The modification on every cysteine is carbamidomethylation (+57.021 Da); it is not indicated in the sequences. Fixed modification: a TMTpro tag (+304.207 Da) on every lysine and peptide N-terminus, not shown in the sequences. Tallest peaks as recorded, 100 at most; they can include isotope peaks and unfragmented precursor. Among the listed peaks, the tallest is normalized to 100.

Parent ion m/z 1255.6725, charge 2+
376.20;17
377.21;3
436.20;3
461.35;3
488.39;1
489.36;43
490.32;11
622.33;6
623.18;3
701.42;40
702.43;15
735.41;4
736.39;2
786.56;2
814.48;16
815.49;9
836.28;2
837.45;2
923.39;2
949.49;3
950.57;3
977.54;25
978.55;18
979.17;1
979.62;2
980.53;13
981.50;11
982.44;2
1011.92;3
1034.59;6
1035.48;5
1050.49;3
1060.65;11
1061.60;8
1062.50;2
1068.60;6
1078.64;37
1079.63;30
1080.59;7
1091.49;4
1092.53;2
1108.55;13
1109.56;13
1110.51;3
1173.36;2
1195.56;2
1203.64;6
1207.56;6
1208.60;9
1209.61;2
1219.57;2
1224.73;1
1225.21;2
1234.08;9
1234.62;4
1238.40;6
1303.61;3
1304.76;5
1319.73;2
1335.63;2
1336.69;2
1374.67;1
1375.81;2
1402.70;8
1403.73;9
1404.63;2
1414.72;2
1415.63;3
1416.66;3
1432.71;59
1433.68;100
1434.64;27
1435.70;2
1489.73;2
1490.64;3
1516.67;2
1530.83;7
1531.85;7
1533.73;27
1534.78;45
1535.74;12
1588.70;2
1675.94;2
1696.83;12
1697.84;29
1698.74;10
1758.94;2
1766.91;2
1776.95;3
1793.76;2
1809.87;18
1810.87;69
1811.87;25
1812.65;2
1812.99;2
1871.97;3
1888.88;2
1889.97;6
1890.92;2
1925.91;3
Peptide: ALPDLYTPQVQGSTLWFGGR
Probability: 0.99
Calculated mass: 2509.3290 Da | Bond coverage: 13 of 19 | Protein's organism: Streptomyces formicae | Precursor neutral mass: 2509.330 Da | Residues whose order the peaks leave open: P3-D4, P8-Q9, G12-S13, F17-R20
Interpreted peaks: 376.20 -> b1 | 377.21 -> b1 iso1 | 436.20 -> y4 | 461.35 -> a2 | 489.36 -> b2 | 490.32 -> b2 iso1 | 622.33 -> y5 | 623.18 -> y5 iso1 | 701.42 -> b4 | 702.43 -> b4 iso1 | 735.41 -> y6 | 736.39 -> y6 iso1 | 814.48 -> b5 | 815.49 -> b5 iso1 | 836.28 -> y7 | 949.49 -> a6 | 977.54 -> b6 | 978.55 -> b6 iso1 | 980.53 -> y9 | 1060.65 -> b7-H2O | 1061.60 -> b7-H2O iso1 | 1078.64 -> b7 | 1079.63 -> b7 iso1 | 1091.49 -> y10-NH3 | 1092.53 -> y10-NH3 iso1 | 1108.55 -> y10 | 1207.56 -> y11 | 1303.61 -> b9 | 1402.70 -> b10 | 1403.73 -> b10 iso1 | 1414.72 -> y13-H2O | 1415.63 -> y13-NH3 | 1416.66 -> y13-NH3 iso1 | 1432.71 -> y13 | 1530.83 -> b11 | 1531.85 -> b11 iso1 | 1533.73 -> y14 | 1696.83 -> y15 | 1758.94 -> b14-NH3 | 1809.87 -> y16 | 1871.97 -> b15-NH3 | 1888.88 -> b15

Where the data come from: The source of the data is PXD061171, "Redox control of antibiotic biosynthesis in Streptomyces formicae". Taxon: Streptomyces formicae. Conditions of this sample: material: whole-cell biomass; medium: SFM agar; time: 5 days growth. The digestion used trypsin. For these measurements the instrument was Orbitrap Eclipse and fragmentation was done by CID. Fragment tolerance: 0.5 m/z.